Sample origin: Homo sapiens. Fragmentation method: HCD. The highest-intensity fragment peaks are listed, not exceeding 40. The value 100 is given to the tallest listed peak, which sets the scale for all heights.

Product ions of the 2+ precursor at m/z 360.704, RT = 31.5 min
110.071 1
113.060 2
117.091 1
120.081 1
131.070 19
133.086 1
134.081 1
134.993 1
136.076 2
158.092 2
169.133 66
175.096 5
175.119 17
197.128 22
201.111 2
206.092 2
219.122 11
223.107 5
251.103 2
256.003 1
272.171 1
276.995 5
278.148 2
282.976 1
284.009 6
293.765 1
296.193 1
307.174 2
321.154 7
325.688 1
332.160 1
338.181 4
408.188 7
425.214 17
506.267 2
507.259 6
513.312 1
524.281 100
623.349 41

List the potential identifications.
PVVSYR 0.99

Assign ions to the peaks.
y4 (524.281), a2 (169.133), y5 (623.349), b2 (197.128), y3 (425.214), y1 (175.119), y2-NH3 (321.154), y3-NH3 (408.188), y4-NH3 (507.259), SY-CO internal (223.107), y2 (338.181), y1-NH3 (158.092), y4-H2O (506.267), immonium Y (136.076), SY internal (251.103), b3 (296.193)